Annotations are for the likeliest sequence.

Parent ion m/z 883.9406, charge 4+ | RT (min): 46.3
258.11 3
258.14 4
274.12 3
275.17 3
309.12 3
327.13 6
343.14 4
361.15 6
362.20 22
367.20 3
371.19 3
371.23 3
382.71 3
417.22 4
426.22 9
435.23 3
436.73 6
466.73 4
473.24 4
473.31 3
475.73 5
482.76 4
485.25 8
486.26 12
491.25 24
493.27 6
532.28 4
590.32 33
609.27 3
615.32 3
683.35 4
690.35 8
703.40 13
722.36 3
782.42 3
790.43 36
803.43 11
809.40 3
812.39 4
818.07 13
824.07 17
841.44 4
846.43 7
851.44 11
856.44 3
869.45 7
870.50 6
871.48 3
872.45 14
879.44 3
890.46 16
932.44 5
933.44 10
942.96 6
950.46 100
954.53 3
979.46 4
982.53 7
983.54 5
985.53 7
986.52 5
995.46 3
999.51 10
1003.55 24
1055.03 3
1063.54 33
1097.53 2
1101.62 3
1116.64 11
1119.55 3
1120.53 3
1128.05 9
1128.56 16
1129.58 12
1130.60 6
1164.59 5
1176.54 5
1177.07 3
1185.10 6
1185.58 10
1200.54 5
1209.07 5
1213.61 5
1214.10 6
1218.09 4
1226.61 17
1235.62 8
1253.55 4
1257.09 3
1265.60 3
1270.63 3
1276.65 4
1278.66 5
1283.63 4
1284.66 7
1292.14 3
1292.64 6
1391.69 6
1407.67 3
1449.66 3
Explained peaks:
275.17: y2 +QK
362.20: y3 +S
491.25: y4 +E
590.32: y5 +V
703.40: y6 +L
790.43: y7 +S
950.46: y8 +C[+57.0215]
475.73: y8^2
1063.54: y9 +I
532.28: y9^2
1164.59: y10 +T
1407.67: y12 +EN
1209.07: y20^2
1265.60: y21^2 +L
258.14: b2 +KE
371.23: b3 +L
486.26: b4 +D
690.35: b6 +GF
803.43: b7 +L
890.46: b8 +S
1003.55: b9 +I
1116.64: b10 +L
1391.69: b12 +C[+57.0215]N[+0.9840]
942.96: b16^2
999.51: b17^2 +L
1128.05: b19^2 +QE
1235.62: b21^2 +NT
824.07: b21^3
1292.14: b22^2 +I
473.24: y4-H2O
933.44: y8-NH3
466.73: y8-H2O^2
1120.53: y19-NH3^2
1200.54: y20-NH3^2
1257.09: y21-NH3^2
872.45: b8-H2O
436.73: b8-H2O^2
985.53: b9-H2O
986.52: b9-NH3
493.27: b9-H2O^2
1055.03: b18-NH3^2
1119.55: b19-NH3^2
1226.61: b21-H2O^2
1283.63: b22-NH3^2
879.44: prec-H2O^4
258.11: int(QE)
274.12: int(LC[+57.0215])
343.14: int(IC[+57.0215]S-H2O)
361.15: int(IC[+57.0215]S)
371.19: int(ELQ)
1128.56: b19^2 isotope
1292.64: b22^2 isotope
Best candidate: KELDGFLSILC[+57.0215]N[+0.9840]NLHELQENTIC[+57.0215]SLVESQK
Estimated confidence: probable
Other possibilities: KELDGFLSILC[+57.0215]NN[+0.9840]LHELQENTIC[+57.0215]SLVESQK, outside chance
Positional isomers that this scan does not fully resolve.
Modified residues: carbamidomethylation on C11, deamidation on N12 and carbamidomethylation on C23
Chemical formula: C151H246N40O53S2
Matched intensity: 71%
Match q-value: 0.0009
Organism: Homo sapiens
Measured neutral mass: 3531.733 Da
Order taken from the database: K1-E2, G5-F6, C11-N12, N13-E16, Q29-K30

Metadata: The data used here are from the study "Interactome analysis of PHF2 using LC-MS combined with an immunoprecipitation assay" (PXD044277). Organism(s): Homo sapiens. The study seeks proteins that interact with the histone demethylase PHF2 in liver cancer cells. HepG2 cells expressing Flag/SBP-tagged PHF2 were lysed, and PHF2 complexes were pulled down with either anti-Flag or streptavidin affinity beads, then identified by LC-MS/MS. Sample details: strain: HepG2; material: cells; genotype: overexpression of Flag/SBP-tagged PHF2; extract: anti-Flag affinity pull-down; treatment: bait: Flag/SBP-PHF2. The proteins were cleaved with trypsin. Spectra were acquired by HCD fragmentation; the instrument was Q Exactive.